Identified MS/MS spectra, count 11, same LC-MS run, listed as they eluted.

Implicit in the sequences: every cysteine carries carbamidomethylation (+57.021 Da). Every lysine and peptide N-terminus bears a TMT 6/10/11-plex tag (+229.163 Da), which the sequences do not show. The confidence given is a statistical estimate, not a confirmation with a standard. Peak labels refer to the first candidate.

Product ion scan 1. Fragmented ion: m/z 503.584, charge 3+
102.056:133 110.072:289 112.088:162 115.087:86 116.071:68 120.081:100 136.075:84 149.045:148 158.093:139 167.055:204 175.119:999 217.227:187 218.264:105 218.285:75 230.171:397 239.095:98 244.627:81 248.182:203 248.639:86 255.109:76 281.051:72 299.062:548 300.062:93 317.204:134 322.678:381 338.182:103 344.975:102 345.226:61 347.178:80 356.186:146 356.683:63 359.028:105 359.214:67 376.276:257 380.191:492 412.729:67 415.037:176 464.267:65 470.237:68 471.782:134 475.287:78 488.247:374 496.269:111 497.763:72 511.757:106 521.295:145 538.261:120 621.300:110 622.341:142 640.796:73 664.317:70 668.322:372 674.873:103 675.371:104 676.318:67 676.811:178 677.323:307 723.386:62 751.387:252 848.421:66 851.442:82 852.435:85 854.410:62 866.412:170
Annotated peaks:
y(1) 175.119
cleaved tag 230.171
immonium H 110.072
immonium R-NH3 112.088
b(4)^2 356.186
y(1)-NH3 158.093
immonium E 102.056
y(4) 538.261
b(2) 496.269
y(5)-CH4SO 621.300
y(2) 338.182
b(2)^2 248.639
immonium Y 136.075
b(4)-H2O^2 347.178
b(5)^2 412.729
b(1) 359.214
y(7)-CH4SO 848.421
Best candidate: EHTNLM[+15.9949]AEYR
Confidence: very strong, 99%

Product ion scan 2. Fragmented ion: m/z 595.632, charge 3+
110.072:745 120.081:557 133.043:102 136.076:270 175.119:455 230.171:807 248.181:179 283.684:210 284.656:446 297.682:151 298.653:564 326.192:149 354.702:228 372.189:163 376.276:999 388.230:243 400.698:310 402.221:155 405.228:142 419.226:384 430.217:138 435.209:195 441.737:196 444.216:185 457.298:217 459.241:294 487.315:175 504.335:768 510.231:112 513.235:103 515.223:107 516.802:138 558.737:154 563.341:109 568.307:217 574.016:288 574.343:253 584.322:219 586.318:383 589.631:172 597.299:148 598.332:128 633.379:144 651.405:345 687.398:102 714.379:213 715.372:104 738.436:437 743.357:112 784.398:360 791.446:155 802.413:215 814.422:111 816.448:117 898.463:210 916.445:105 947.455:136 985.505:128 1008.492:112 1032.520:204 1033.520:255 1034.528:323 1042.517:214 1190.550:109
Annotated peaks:
y(1) 376.276
cleaved tag 230.171
y(2) 504.335
immonium H 110.072
b(4)^2 298.653
immonium F 120.081
y(4) 738.436
y(3) 651.405
b(6)^2 400.698
b(3) 459.241
y(7) 1042.517
y(5) 898.463
b(7)-H2O^2 435.209
b(7)^2 444.216
y(2)-NH3 487.315
precursor-H2O^3 589.631
b(5)^2 372.189
b(2) 402.221
b(9)-H2O^2 558.737
y(6) 985.505
b(8)-H2O^2 515.223
immonium C(cam) 133.043
Best candidate: GDGHFGSCSFQK
Confidence: very strong, 99%

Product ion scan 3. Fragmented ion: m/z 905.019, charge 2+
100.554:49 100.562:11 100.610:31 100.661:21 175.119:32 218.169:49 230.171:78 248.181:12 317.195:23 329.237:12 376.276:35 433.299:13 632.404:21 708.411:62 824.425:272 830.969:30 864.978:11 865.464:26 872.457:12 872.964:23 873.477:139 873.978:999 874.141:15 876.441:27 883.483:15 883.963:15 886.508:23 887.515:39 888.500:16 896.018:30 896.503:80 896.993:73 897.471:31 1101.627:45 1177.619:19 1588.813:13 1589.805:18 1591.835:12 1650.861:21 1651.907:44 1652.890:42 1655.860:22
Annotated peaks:
precursor-NH3^2 896.503
cleaved tag 230.171
y(5) 708.411
b(8) 1101.627
y(1) 376.276
precursor-H2O^2 896.018
b(3) 632.404
y(10) 1177.619
y(2) 433.299
b(1) 329.237
Best candidate: VFRPGLSDSTSGK
Confidence: strong, 90%

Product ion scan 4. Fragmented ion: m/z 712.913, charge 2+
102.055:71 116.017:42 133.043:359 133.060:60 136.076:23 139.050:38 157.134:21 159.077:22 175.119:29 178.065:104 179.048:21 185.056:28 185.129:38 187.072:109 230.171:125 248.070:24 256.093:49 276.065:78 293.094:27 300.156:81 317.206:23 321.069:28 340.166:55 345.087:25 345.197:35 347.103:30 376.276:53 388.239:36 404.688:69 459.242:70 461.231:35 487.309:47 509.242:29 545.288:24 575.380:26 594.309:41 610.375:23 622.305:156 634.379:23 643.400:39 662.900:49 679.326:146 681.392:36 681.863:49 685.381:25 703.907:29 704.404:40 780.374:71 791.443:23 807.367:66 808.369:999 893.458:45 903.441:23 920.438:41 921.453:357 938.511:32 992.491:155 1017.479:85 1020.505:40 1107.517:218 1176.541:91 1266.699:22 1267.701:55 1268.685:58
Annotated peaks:
cleaved tag 230.171
immonium E 102.055
y(1) 376.276
b(3) 487.309
y(4) 704.404
b(2) 388.239
y(6) 938.511
precursor-H2O^2 703.907
y(3) 575.380
b(4) 634.379
b(1) 317.206
y(5) 791.443
Best candidate: SAVFSEAQK
Confidence: strong, 90%

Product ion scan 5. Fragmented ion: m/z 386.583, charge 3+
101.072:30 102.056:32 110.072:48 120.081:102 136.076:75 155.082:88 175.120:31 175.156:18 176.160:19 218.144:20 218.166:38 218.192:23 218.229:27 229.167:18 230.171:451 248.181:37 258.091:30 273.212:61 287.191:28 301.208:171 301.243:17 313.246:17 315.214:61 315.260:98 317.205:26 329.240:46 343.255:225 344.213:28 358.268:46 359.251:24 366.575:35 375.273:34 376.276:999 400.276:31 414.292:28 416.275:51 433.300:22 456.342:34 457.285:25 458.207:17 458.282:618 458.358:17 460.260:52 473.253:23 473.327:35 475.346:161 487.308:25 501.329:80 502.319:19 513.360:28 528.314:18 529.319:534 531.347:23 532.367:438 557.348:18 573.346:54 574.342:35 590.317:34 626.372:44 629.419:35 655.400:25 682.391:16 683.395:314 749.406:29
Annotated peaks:
y(1) 376.276
b(2) 458.282
b(3) 529.319
cleaved tag 230.171
y(3) 532.367
b(5) 683.395
b(1) 343.255
y(2) 475.346
a(1) 315.260
internal PG 155.082
a(3) 501.329
y(4)^2 315.214
y(1)-H2O 358.268
b(4) 626.372
y(4) 629.419
a(5) 655.400
y(1)-NH3 359.251
Best candidate: IDAPGVK
Confidence: very strong, 99%

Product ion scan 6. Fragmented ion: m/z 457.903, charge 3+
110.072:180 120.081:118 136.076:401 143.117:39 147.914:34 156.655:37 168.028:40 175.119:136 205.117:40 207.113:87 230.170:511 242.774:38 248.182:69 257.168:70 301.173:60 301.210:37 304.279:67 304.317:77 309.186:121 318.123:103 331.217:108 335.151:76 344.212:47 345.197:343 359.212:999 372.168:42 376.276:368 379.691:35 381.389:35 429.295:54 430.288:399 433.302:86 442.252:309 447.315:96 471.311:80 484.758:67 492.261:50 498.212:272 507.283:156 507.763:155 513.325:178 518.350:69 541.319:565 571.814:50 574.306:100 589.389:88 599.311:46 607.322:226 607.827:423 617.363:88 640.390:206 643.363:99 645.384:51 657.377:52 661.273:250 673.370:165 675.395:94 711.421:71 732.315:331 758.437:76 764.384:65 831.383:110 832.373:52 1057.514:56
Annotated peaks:
b(3) 541.319
cleaved tag 230.170
immonium Y 136.076
b(1) 345.197
y(5) 732.315
b(2) 442.252
y(3) 498.212
y(4) 661.273
b(4) 640.390
a(3) 513.325
y(1) 175.119
y(6) 831.383
y(2)-NH3 318.123
y(2) 335.151
b(5) 711.421
Best candidate: DPVVAYYCR
Confidence: very strong, 99%

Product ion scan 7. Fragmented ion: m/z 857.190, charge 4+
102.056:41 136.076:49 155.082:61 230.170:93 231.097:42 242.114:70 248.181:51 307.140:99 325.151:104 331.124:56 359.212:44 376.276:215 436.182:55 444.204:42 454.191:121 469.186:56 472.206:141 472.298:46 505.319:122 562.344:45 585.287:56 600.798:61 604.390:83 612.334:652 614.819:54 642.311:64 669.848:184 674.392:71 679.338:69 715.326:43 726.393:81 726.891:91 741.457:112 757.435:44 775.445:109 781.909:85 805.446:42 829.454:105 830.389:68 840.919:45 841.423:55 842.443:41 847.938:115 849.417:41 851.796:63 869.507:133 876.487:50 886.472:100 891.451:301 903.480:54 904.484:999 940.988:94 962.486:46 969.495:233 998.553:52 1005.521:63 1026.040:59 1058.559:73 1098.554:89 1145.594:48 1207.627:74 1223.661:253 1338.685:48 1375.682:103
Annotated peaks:
b(6) 904.484
y(9)^2 612.334
y(14)^2 891.451
y(9) 1223.661
y(16)^2 969.495
y(1) 376.276
y(10)^2 669.848
internal DQLD 472.206
y(6) 869.507
y(2) 505.319
y(13)^2 847.938
y(4) 741.457
b(5) 775.445
b(11) 1375.682
b(6)-H2O 886.472
y(15)^2 940.988
cleaved tag 230.170
y(11)^2 M+1 726.891
y(12)-NH3^2 781.909
y(3) 604.390
y(11)^2 726.393
b(8) 1058.559
b(4) 674.392
internal PGS 242.114
internal PG 155.082
y(17)^2 1026.040
internal PGSTEI 585.287
internal SDQ 331.124
y(22)^3 841.423
y(7) 998.553
a(6) 876.487
b(9) 1145.594
y(10) 1338.685
b(2) 472.298
b(5)-H2O 757.435
b(1) 359.212
internal TE 231.097
immonium E 102.056
Best candidate: EITTTEPGSTEIGVSDQLDPQEGAHVEK
Confidence: very strong, 99%

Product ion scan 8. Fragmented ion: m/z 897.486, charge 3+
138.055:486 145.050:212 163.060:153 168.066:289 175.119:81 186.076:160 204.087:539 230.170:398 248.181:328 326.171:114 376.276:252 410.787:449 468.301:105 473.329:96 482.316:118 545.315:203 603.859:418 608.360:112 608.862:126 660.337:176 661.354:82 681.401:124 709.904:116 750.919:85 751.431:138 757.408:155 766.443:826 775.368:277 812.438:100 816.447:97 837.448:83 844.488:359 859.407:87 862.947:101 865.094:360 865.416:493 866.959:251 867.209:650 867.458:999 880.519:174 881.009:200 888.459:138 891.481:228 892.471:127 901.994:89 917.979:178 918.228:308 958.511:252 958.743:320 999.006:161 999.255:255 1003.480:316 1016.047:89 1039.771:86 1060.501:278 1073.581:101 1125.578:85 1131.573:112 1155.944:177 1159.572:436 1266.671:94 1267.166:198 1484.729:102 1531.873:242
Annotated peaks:
y(10)^2 766.443
y(3)^2 410.787
b(9) 1159.572
y(7)^2 603.859
cleaved tag 230.170
y(12)^2 844.488
b(7) 1003.480
b(8) 1060.501
b(5) 775.368
y(1) 376.276
y(10) 1531.873
precursor-H2O^3 891.481
b(3) 545.315
b(4) 660.337
b(6) 888.459
internal PLD 326.171
a(9) 1131.573
y(4)^2 468.301
b(12) 1484.729
y(16)^2 1073.581
y(15)^2 1016.047
y(13)^2 901.994
Best candidate: SLDDDLDGVPLDAAEDSKK
Confidence: very strong, 99%

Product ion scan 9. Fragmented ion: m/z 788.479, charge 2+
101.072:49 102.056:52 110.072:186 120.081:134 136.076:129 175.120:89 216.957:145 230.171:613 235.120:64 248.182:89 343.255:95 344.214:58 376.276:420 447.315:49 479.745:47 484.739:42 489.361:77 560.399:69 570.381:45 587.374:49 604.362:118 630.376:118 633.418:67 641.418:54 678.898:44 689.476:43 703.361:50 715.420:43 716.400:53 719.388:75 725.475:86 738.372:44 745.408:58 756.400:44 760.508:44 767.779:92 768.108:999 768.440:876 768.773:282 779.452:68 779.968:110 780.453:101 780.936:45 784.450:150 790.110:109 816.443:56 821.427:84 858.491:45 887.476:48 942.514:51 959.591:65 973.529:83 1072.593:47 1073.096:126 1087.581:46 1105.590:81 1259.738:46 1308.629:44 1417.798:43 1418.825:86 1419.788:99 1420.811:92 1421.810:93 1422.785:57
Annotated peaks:
cleaved tag 230.171
y(1) 376.276
precursor-NH3^2 779.968
y(2) 489.361
b(1) 344.214
b(6) 816.443
b(5) 703.361
immonium Q 101.072
b(7) 887.476
b(9) 1087.581
y(5) 760.508
y(4) 689.476
Best candidate: NSGSQLASLLK
Confidence: strong, 90%

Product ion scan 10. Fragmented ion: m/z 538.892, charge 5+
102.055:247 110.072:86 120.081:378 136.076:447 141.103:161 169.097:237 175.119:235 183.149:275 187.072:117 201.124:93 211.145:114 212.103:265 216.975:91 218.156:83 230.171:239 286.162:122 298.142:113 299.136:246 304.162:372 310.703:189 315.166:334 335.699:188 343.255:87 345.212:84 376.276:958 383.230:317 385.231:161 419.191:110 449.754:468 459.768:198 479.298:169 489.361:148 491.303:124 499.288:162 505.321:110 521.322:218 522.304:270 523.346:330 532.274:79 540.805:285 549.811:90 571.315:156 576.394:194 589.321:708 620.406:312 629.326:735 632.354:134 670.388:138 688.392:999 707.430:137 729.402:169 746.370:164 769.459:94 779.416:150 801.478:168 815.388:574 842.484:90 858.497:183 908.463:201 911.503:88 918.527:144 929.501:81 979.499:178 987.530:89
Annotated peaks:
y(1) 376.276
b(6)^2 449.754
immonium Y 136.076
immonium F 120.081
y(2) 523.346
y(3) 620.406
b(8)-H2O^2 540.805
immonium E 102.055
internal PNS 299.136
cleaved tag 230.171
y(6)^2 459.768
y(3)^2 310.703
b(4)^2 335.699
b(11)^2 746.370
b(7)^2 499.288
b(5)^2 385.231
b(3) 571.315
y(6) 918.527
b(4) 670.388
y(4) 707.430
b(3)^2 286.162
b(5) 769.459
b(8)^2 549.811
immonium H 110.072
y(4)-H2O^2 345.212
Best candidate: GFHVVEVTYDDAPIPNSPFK
Confidence: very strong, 99%

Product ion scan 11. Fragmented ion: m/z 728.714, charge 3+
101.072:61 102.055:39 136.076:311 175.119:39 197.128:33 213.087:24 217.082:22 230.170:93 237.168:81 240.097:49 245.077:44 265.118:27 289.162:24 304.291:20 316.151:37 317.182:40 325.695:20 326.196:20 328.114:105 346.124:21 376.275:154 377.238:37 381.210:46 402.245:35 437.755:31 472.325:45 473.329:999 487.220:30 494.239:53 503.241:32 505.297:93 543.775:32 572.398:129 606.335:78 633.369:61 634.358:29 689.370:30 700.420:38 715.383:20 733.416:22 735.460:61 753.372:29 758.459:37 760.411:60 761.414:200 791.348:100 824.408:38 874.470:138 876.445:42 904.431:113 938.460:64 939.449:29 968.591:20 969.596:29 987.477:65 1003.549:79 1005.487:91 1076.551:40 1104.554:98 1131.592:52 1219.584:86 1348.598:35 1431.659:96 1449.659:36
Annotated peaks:
b(4) 761.414
y(15)^2 904.431
b(2) 505.297
cleaved tag 230.170
b(6) 1003.549
immonium Q 101.072
b(7) 1131.592
immonium E 102.055
y(1) 175.119
b(1) 377.238
y(2) 289.162
a(4) 733.416
Best candidate: FQQQLEQLNSM[+15.9949]GFVNR
Confidence: strong, 90%

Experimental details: In terms of species, the sample is from Rattus norvegicus. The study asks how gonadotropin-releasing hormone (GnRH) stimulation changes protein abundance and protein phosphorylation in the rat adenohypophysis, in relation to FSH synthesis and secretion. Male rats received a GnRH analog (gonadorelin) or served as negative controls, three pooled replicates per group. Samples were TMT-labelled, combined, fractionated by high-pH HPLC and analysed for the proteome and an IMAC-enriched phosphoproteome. Sample details: material: adenohypophysis; multiplexed conditions: negative control and GnRH (gonadorelin) treated. Proteolysis: trypsin. Recorded with HCD fragmentation (instrument: Q Exactive HF).